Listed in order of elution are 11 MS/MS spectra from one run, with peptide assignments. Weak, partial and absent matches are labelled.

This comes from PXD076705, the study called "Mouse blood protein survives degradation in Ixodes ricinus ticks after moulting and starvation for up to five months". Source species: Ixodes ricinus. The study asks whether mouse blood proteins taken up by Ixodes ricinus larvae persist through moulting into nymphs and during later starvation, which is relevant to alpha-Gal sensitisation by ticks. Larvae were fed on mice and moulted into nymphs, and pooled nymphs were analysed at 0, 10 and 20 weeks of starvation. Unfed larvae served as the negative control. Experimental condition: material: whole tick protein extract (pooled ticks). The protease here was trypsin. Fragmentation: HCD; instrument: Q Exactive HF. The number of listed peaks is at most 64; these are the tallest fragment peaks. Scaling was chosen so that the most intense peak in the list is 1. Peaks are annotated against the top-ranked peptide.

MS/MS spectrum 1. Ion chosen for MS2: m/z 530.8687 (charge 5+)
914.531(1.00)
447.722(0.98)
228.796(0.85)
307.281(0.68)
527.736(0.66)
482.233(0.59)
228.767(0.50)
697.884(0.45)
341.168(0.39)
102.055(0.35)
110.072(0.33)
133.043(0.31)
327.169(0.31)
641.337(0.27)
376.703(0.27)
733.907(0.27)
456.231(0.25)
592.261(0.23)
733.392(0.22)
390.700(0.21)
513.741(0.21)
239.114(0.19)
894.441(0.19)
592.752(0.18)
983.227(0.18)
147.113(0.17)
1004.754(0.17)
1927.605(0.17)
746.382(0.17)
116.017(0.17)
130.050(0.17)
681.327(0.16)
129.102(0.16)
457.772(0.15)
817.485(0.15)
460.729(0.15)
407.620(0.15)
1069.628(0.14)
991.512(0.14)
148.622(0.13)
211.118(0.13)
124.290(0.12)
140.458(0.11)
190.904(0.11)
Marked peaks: 147.11 -> y1, 817.49 -> y8, 914.53 -> y9, 457.77 -> y9^2, 641.34 -> y12^2, 697.88 -> y13^2, 733.39 -> y14^2, 681.33 -> b6, 341.17 -> b6^2, 390.70 -> b7^2, 894.44 -> b8, 447.72 -> b8^2, 527.74 -> b9^2, 592.26 -> b10^2, 129.10 -> y1-18, 211.12 -> int. TH-28, 239.11 -> int. TH, 102.06 -> imm(E), 110.07 -> imm(H), 133.04 -> imm(C(cam))
Peptide: IRGHGC[Carbamidomethyl]VNC[Carbamidomethyl]EALETHPGLATSQIK isolated at M+2
Confidence: 0.90

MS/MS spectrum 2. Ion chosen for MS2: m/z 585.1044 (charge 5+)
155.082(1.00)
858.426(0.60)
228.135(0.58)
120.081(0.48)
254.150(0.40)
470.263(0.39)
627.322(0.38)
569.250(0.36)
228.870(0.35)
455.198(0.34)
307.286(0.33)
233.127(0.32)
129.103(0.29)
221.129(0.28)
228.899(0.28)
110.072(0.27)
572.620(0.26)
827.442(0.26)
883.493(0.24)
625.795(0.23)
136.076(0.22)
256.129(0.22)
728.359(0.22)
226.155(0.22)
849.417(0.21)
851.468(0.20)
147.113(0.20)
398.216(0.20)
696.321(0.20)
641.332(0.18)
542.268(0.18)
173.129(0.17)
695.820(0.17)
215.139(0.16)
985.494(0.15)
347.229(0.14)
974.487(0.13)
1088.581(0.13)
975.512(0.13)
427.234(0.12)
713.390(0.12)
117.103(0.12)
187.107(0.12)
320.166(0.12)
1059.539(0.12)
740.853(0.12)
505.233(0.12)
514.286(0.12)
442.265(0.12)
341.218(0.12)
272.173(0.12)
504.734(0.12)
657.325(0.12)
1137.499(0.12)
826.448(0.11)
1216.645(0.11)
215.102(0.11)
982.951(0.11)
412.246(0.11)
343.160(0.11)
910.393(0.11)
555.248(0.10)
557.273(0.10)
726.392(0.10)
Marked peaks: 147.11 -> y1, 398.22 -> y3, 627.32 -> y5, 726.39 -> y6, 827.44 -> y7, 1216.65 -> y10, 228.14 -> b2, 341.22 -> b3, 442.27 -> b4, 129.10 -> y1-18, 254.15 -> int. PGV, 256.13 -> int. TPG, 110.07 -> imm(H), 120.08 -> imm(F), 136.08 -> imm(Y)
Peptide: VQLTPGVPYSHTAHDVELFTVTQHNK isolated at M+3
Confidence: 0.90

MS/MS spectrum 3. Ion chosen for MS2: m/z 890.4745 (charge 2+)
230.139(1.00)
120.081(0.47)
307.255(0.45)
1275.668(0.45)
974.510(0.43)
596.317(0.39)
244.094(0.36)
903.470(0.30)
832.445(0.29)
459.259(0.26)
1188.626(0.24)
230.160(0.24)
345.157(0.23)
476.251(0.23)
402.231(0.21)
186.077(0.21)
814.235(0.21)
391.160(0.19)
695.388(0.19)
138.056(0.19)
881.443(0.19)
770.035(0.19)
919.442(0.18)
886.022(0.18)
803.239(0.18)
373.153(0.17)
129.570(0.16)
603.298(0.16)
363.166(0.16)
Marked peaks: 402.23 -> y4, 459.26 -> y5, 596.32 -> y6, 695.39 -> y7, 832.45 -> y8, 903.47 -> y9, 974.51 -> y10, 1188.63 -> y12, 1275.67 -> y13, 244.09 -> b3, 391.16 -> b4, 373.15 -> b4-18, 363.17 -> a4, 881.44 -> p-17^2, 120.08 -> imm(F)
Peptide: EGGFLSTLAAHVHGPTGK isolated at M+1
Confidence: 0.90

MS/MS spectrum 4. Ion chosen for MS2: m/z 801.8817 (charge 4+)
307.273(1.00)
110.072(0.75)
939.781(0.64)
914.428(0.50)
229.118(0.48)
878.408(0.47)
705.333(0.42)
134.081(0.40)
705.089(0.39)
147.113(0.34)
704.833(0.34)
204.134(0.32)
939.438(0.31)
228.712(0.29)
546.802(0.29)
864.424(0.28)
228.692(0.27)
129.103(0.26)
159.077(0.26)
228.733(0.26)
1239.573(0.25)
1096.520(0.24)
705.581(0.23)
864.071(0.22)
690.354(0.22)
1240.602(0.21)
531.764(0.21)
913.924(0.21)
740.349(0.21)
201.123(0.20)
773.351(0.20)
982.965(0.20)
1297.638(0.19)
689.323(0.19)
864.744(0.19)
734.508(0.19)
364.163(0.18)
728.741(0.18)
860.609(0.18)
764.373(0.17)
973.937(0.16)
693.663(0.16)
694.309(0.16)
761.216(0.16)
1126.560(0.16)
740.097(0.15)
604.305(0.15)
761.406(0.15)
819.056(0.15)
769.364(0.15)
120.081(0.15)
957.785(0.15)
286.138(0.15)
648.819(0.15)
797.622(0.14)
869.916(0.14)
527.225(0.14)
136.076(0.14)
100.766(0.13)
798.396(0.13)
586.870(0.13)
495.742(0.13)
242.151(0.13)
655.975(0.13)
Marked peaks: 147.11 -> y1, 204.13 -> y2, 690.35 -> y6, 546.80 -> y9^2, 604.31 -> y10^2, 798.40 -> y14^2, 878.41 -> y15^2, 913.92 -> y16^2, 693.66 -> y18^3, 1096.52 -> y19^2, 764.37 -> y20^3, 864.42 -> y22^3, 939.78 -> y24^3, 773.35 -> y27^4, 229.12 -> b2, 286.14 -> b3, 1240.60 -> b11, 689.32 -> b12^2, 129.10 -> y1-18, 973.94 -> y17-17^2, 201.12 -> a2, 364.16 -> int. PEH, 527.23 -> int. PEHY, 110.07 -> imm(H), 120.08 -> imm(F), 136.08 -> imm(Y), 914.43 -> y16^2 isotope
Peptide: LDGTPEHYVIN[Deamidated]HAC[Carbamidomethyl]ATSEDVFRPFNQGK isolated at M+1
Confidence: 0.50
Alternatives: LDGTPEHYVINHAC[Carbamidomethyl]ATSEDVFRPFNQGK isolated at M+2, 0.40

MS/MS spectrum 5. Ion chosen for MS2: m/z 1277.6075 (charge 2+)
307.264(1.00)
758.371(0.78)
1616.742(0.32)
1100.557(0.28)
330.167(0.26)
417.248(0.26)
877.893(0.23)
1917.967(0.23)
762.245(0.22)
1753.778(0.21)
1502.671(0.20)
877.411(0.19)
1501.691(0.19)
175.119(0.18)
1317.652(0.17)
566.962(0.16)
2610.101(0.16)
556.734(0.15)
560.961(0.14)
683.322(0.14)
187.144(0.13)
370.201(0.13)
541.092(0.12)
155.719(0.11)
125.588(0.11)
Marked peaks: 175.12 -> y1, 417.25 -> y3, 758.37 -> y6, 1100.56 -> y9, 1501.69 -> y13, 1616.74 -> y14, 1753.78 -> y15, 877.41 -> y15^2, 330.17 -> b3, 683.32 -> b6-18, 187.14 -> a2
Peptide: TLDLEEVHDANTDTQLPEDLER isolated at M+1
Confidence: 0.90

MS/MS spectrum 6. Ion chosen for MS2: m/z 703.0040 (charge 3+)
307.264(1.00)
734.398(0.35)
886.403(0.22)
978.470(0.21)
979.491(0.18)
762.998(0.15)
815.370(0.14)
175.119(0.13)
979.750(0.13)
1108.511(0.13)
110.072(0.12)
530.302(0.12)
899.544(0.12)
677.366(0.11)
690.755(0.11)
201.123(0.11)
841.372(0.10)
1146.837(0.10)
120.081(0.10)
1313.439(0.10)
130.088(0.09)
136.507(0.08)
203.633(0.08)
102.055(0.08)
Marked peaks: 175.12 -> y1, 530.30 -> y4, 677.37 -> y5, 734.40 -> y6, 978.47 -> y8, 815.37 -> b7, 886.40 -> b8, 102.06 -> imm(E), 110.07 -> imm(H), 120.08 -> imm(F)
Peptide: AHDYLSQALEDEGFQVQR isolated at M+1
Confidence: 0.90

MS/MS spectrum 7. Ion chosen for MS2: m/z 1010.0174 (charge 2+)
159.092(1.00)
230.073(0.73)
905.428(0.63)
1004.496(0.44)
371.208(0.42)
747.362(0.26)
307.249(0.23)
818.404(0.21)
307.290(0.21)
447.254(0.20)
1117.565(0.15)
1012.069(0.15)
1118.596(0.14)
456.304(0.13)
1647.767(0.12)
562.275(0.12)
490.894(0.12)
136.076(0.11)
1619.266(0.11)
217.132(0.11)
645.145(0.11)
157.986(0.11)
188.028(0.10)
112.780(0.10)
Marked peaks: 447.25 -> y4, 562.28 -> y5, 747.36 -> y7, 818.40 -> y8, 905.43 -> y9, 1004.50 -> y10, 1117.57 -> y11, 371.21 -> b3, 159.09 -> imm(W)
Peptide: LAWLDNSTIVSAGQDSNVK isolated at M+1
Confidence: 0.90

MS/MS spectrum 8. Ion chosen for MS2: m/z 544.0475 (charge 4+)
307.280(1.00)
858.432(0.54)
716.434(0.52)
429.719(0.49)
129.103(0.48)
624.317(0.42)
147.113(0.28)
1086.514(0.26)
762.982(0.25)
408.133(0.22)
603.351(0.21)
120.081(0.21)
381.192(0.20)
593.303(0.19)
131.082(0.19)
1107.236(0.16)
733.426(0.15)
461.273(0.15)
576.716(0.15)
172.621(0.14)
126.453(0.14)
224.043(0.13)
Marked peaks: 147.11 -> y1, 624.32 -> y6, 381.19 -> y7^2, 858.43 -> y8, 429.72 -> y8^2, 1086.51 -> y11, 603.35 -> b5, 716.43 -> b6, 129.10 -> y1-18, 120.08 -> imm(F)
Peptide: KVFLDLLSAVGGNPHAAFGMK isolated at M+1
Confidence: 0.90

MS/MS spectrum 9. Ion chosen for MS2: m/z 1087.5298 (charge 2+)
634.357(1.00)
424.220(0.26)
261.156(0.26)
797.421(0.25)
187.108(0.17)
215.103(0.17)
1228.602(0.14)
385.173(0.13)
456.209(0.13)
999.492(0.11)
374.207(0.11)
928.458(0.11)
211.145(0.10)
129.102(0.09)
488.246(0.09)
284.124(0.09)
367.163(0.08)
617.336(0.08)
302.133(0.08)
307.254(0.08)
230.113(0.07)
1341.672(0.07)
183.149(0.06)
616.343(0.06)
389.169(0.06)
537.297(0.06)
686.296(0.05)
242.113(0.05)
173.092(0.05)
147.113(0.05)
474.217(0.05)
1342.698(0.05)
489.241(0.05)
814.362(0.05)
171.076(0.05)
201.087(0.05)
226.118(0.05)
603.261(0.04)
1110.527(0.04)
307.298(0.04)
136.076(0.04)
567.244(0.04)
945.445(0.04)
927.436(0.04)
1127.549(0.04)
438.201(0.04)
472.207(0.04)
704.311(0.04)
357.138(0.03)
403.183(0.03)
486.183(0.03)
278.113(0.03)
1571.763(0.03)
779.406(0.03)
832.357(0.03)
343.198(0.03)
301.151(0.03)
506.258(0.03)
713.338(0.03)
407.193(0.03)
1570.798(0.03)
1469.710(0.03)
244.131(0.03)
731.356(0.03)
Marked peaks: 147.11 -> y1, 261.16 -> y2, 424.22 -> y3, 537.30 -> y4, 634.36 -> y5, 797.42 -> y6, 928.46 -> y7, 999.49 -> y8, 1127.55 -> y9, 1228.60 -> y10, 1341.67 -> y11, 1570.80 -> y13, 215.10 -> b2, 302.13 -> b3, 403.18 -> b4, 474.22 -> b5, 603.26 -> b6, 704.31 -> b7, 832.36 -> b8, 945.45 -> b9, 129.10 -> y1-18, 244.13 -> y2-17, 407.19 -> y3-17, 617.34 -> y5-17, 1110.53 -> y9-17, 284.12 -> b3-18, 385.17 -> b4-18, 456.21 -> b5-18, 686.30 -> b7-18, 814.36 -> b8-18, 927.44 -> b9-18, 187.11 -> a2, 173.09 -> int. TA, 183.15 -> int. PL-28, 201.09 -> int. AE, 211.15 -> int. PL, 230.11 -> int. TQ, 278.11 -> int. YN, 301.15 -> int. TQA, 343.20 -> int. TQL, 374.21 -> int. YPL, 389.17 -> int. STAE, 488.25 -> int. PLYN, 136.08 -> imm(Y)
Peptide: DVSTAETQLTQAMYPLYNK isolated at M+1
Confidence: 0.99

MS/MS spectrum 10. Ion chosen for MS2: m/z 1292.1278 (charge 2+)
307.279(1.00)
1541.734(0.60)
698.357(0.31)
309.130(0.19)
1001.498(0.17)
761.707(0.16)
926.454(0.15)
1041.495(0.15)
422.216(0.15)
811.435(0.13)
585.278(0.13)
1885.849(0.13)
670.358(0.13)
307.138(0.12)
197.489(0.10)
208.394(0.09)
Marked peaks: 1001.50 -> y9, 1541.73 -> y14, 585.28 -> b5, 698.36 -> b6, 811.44 -> b7, 926.45 -> b8, 1041.50 -> b9, 1885.85 -> b17-17, 670.36 -> a6, 309.13 -> int. GHN
Peptide: YIGHNIIDDPSDQLASYVTSAFR isolated at M+1
Confidence: 0.60
Alternatives: something else, 0.40

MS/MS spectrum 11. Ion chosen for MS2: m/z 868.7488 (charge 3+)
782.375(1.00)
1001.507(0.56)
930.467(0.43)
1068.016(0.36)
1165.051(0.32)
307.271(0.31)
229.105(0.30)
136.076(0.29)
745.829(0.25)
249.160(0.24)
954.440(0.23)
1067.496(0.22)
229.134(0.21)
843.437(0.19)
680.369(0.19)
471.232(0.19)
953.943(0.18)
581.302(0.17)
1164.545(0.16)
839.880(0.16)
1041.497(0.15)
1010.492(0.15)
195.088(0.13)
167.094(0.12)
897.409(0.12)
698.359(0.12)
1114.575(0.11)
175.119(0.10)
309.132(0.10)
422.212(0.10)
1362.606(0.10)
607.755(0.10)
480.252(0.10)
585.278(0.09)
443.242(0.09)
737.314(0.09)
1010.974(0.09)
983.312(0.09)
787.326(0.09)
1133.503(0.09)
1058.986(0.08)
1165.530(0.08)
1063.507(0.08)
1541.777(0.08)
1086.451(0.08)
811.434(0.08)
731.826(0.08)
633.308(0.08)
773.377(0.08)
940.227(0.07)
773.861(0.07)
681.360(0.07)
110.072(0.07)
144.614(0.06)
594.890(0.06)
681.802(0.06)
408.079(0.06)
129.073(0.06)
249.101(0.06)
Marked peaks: 175.12 -> y1, 480.25 -> y4, 581.30 -> y5, 680.37 -> y6, 843.44 -> y7, 930.47 -> y8, 1001.51 -> y9, 1114.58 -> y10, 782.38 -> y14^2, 839.88 -> y15^2, 897.41 -> y16^2, 953.94 -> y17^2, 1010.49 -> y18^2, 1067.50 -> y19^2, 1164.55 -> y21^2, 471.23 -> b4, 585.28 -> b5, 698.36 -> b6, 811.43 -> b7, 1041.50 -> b9, 1362.61 -> b12, 681.80 -> b12^2, 745.83 -> b13^2, 773.38 -> y14-18^2, 773.86 -> y14-17^2, 1058.99 -> y19-17^2, 737.31 -> b13-17^2, 954.44 -> b17-17^2, 1133.50 -> b21-17^2, 249.16 -> a2, 443.24 -> a4, 167.09 -> int. GH-28, 195.09 -> int. GH, 309.13 -> int. GHN, 422.21 -> int. IGHN, 110.07 -> imm(H), 136.08 -> imm(Y), 1165.05 -> y21^2 isotope
Peptide: YIGHNIIDDPSDQLASYVTSAFR and a sodium ion in place of a proton (+21.982 Da), position not fixed by the fragments
Confidence: 0.90